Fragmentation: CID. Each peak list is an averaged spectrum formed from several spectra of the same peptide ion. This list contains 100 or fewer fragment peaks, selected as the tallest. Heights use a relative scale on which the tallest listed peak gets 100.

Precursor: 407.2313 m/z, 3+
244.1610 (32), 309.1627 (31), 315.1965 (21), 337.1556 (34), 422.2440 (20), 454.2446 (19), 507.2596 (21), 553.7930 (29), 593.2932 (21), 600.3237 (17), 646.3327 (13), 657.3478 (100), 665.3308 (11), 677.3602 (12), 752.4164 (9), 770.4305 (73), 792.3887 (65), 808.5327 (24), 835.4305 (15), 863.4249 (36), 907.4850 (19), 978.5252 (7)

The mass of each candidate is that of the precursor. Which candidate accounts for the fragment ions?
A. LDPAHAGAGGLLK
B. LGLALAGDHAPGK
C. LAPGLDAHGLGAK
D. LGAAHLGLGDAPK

LGAAHLGLGDAPK, labeled D.

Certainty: 0.99
Peak annotations:
m/z 244.16: y(2)
m/z 315.20: y(3)
m/z 337.16: int(GAAH)
m/z 454.24: y(9)^2+
m/z 553.79: y(12)^2+
m/z 600.32: y(6)
m/z 657.35: y(7)
m/z 752.42: y(8)-H2O
m/z 770.43: y(8)
m/z 907.49: y(9)
m/z 978.53: y(10)